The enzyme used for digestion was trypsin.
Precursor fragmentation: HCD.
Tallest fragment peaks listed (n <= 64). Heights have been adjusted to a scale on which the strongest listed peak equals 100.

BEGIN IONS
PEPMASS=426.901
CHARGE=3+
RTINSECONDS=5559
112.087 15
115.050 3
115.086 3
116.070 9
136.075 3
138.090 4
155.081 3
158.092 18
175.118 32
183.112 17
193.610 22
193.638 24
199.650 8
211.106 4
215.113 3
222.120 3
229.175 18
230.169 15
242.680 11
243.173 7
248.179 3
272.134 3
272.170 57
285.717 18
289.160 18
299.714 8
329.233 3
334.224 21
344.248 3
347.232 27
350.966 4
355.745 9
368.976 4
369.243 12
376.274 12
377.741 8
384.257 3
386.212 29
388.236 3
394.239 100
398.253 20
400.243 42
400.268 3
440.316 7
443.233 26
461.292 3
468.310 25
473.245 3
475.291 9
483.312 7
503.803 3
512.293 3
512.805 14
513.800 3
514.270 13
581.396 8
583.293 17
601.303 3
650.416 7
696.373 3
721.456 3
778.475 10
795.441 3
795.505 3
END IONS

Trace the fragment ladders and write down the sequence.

The precursor m/z of 426.901 at charge 3+ translates to a neutral mass of 1277.681 Da.

The y ladder begins at 19.018 (water plus a proton) and is read from the C-terminus:
y1 175.118: +156.100 = R
y(n) 289.160: +114.042 = tentatively N, or G + G
y(n) 386.212: +97.052 = P
y(n) 443.233: +57.021 = G
y(n) 514.270: +71.037 = A
Step from the final y ion to the whole peptide (MH+): 764.42 = an open gap

These steps get as far as [764.42 Da]AGP[114.042 Da]R, leaving the gaps open.

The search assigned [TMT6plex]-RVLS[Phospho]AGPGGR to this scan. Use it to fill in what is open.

764.42 = [TMT6plex]-RVLS[Phospho] (calculated 764.415)
114.042 = GG (calculated 114.043)
Calculated mass 1277.681 Da; observed 1277.681 Da.

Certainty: confident
Matched peaks:
imm R-NH3	112.087
GG internal	115.050
GP internal	155.081
y1-NH3	158.092
y1	175.118
y4^2	193.610
b1^2	193.638
y2-NH3	215.113
y5^2	222.120
tag ion	230.169
b2^2	243.173
y3-NH3	272.134
y3	289.160
b3^2	299.714
b4-H3PO4^2	334.224
y4	386.212
precursor-H3PO4^3	394.239
b6-H3PO4^2	398.253
y5	443.233
b2-NH3	468.310
b8-H3PO4^2	475.291
b9-H3PO4^2	503.803
y6	514.270
b3-NH3	581.396
y7-H3PO4	583.293
y8-H3PO4	696.373
y9-H3PO4	795.441
b6-H3PO4	795.505